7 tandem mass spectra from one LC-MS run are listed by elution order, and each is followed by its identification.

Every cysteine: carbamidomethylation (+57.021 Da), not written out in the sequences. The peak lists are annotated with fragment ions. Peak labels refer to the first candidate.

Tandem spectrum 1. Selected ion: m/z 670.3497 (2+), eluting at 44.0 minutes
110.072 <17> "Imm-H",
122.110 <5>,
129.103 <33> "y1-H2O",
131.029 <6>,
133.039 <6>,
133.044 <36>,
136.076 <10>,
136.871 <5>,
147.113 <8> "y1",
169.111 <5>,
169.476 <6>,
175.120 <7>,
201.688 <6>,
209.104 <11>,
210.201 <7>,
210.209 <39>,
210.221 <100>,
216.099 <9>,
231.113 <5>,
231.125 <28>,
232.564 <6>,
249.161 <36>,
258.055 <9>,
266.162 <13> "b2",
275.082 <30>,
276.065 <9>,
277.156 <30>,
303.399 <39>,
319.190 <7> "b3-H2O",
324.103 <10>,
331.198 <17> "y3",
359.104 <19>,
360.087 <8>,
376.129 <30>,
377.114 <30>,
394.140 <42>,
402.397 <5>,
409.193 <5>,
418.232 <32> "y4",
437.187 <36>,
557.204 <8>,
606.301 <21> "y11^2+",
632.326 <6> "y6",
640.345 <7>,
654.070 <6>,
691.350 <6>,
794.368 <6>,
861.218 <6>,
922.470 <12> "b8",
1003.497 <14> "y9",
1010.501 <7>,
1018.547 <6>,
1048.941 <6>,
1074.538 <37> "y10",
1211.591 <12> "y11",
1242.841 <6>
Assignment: KHAEEIVDSPSK (99%)
Mods: none | Bonds covered: 7 of 11

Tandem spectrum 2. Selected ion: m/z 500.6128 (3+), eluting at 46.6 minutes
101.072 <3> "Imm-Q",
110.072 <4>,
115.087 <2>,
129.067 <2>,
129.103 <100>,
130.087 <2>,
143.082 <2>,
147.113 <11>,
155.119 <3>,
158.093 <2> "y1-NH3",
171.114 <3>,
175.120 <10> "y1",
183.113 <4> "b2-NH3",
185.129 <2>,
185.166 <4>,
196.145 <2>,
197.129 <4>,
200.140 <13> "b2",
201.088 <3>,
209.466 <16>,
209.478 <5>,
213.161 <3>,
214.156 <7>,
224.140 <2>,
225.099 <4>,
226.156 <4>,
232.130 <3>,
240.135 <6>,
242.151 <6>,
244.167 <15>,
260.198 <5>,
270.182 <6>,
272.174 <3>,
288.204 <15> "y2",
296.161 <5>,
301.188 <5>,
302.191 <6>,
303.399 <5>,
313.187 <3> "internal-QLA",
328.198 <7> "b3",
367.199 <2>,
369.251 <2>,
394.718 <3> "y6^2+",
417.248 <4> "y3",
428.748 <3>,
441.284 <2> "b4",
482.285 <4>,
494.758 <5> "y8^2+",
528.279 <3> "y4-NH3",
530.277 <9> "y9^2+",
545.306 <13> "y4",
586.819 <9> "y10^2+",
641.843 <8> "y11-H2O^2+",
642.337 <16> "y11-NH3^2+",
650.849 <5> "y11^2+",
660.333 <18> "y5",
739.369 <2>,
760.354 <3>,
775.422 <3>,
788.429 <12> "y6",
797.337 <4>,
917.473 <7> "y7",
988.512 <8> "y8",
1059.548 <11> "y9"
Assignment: AKQLAAEKDQEIR (99%)
Mods: none | Bonds covered: 11 of 12 | Species: Drosophila melanogaster

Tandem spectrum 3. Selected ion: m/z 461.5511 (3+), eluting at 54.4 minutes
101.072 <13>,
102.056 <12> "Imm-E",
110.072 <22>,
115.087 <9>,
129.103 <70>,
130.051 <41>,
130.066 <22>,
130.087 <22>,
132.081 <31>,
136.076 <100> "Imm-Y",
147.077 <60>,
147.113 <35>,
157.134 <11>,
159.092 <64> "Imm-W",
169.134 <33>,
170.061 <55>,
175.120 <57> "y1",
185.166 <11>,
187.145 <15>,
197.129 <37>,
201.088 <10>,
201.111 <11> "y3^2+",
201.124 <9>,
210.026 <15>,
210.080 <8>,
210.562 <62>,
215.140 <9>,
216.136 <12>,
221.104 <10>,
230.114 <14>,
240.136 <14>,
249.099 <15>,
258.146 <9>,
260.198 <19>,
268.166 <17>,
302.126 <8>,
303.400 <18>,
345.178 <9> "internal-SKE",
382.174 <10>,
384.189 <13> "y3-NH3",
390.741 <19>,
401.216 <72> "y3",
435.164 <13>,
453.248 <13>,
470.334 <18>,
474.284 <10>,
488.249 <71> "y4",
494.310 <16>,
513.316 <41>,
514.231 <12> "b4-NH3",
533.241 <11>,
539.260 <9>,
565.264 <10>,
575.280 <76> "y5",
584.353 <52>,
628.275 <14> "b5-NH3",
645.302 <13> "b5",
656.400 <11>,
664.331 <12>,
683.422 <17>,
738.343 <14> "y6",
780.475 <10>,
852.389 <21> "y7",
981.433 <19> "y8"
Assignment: WSKENYSSPER (99%)
Mods: none | Bonds covered: 7 of 10

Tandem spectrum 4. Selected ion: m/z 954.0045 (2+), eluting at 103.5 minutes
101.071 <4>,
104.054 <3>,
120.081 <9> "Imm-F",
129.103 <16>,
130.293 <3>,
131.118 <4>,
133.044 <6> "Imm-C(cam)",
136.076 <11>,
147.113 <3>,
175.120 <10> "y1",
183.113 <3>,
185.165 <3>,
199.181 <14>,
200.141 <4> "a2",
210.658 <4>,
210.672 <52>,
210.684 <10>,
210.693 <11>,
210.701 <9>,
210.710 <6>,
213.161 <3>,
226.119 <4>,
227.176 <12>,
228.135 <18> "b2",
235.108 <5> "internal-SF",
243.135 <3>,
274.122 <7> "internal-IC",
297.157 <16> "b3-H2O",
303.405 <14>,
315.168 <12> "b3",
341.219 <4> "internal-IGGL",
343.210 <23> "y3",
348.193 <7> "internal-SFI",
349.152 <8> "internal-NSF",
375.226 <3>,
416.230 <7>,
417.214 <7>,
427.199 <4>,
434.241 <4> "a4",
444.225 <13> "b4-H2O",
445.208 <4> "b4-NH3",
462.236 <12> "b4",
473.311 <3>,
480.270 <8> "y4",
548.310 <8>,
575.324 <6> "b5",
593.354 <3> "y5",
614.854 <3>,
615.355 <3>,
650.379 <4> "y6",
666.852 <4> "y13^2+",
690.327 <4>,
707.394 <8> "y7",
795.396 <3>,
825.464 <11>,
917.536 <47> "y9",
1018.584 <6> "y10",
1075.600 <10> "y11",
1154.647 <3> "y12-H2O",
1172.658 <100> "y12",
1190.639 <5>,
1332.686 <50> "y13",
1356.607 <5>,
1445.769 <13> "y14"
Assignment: LNSFICPGTPIGGLHPAR (99%)
Mods: only the fixed ones | Bonds covered: 14 of 17

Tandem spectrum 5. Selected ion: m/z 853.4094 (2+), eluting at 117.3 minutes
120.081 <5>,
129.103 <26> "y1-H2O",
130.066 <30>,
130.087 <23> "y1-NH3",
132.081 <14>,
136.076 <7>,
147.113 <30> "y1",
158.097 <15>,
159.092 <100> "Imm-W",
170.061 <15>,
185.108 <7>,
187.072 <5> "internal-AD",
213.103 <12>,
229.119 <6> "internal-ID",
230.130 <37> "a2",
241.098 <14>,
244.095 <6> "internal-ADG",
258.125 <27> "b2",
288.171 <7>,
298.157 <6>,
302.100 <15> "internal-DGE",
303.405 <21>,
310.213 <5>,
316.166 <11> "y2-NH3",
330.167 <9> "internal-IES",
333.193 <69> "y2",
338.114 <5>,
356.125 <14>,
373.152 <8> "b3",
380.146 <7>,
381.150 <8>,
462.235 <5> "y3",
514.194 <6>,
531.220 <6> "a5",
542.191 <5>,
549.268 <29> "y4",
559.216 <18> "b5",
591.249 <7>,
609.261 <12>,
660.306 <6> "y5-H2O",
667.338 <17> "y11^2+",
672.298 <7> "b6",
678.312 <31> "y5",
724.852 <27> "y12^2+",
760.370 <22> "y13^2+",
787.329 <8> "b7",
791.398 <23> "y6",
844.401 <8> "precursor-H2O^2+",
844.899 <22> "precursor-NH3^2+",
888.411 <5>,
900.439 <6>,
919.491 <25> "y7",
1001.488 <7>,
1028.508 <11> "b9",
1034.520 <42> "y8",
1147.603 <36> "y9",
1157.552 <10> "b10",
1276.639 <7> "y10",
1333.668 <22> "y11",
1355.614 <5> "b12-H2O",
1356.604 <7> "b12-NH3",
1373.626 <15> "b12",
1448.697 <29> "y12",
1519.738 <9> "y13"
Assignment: WADGEIDKIESEWK (99%)
Mods: none | Bonds covered: 13 of 13 | Species: Drosophila melanogaster

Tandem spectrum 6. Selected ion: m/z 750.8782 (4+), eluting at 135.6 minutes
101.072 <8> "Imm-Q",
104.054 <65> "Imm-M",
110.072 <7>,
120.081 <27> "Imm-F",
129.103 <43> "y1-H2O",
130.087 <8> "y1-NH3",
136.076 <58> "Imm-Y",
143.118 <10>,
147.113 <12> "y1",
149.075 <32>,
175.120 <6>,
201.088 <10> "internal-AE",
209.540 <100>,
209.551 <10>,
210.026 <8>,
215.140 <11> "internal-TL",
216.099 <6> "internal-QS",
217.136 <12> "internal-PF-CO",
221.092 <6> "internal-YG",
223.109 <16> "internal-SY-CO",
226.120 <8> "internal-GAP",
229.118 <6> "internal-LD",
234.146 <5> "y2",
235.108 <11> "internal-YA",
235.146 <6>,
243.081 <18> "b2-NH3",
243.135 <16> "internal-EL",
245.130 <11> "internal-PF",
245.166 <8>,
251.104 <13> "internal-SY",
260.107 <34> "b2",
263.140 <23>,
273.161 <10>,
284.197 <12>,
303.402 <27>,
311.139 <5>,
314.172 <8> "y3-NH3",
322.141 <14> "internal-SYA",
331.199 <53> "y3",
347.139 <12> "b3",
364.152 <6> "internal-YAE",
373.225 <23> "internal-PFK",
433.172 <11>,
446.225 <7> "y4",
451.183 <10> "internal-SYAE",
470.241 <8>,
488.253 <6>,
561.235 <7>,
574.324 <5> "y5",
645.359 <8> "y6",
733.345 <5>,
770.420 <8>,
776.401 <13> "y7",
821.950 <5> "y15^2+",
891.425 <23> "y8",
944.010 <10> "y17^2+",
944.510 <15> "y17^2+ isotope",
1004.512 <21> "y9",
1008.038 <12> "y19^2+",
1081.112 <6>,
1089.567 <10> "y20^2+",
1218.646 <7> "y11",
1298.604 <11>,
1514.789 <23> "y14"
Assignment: MQSYAELYGAPFKPAQTLLDMAKDPSK (99%)
Mods: none | Bonds covered: 17 of 26 | Species: Drosophila melanogaster

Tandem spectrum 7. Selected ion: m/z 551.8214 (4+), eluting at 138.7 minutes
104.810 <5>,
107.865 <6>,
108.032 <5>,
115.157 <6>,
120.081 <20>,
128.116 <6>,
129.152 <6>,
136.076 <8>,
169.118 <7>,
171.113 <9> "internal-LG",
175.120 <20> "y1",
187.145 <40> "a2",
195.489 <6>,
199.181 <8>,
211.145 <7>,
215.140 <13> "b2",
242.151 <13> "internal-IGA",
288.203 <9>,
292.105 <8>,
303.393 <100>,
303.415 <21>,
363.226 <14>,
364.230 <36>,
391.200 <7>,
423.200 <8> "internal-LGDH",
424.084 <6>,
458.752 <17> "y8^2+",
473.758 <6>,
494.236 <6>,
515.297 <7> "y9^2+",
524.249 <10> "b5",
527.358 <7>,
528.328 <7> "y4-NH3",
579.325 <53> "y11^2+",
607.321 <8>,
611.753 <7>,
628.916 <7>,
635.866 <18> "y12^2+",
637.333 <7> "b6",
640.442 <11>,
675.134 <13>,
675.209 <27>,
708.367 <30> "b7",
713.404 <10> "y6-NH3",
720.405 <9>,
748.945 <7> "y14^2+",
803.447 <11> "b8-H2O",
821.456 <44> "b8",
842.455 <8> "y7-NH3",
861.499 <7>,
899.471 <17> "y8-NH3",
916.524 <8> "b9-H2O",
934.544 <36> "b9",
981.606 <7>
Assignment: TLGDHLALLIGAIGENATIRR (99%)
Mods: none | Bonds covered: 10 of 20 | Species: Drosophila melanogaster

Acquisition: The sample was taken from Drosophila melanogaster. The study maps mitochondrial protein methylation in Drosophila larvae using stable isotope labelling of amino acids in flies (methyl-SILAF) on holidic food. These runs appear to test whether folate species contribute methyl groups to proteins: larvae were fed heavy-labelled serine and total lysates were compared with a background run. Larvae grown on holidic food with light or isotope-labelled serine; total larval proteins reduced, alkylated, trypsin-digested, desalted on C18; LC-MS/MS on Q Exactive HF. Protease: trypsin. The data were collected using HCD fragmentation.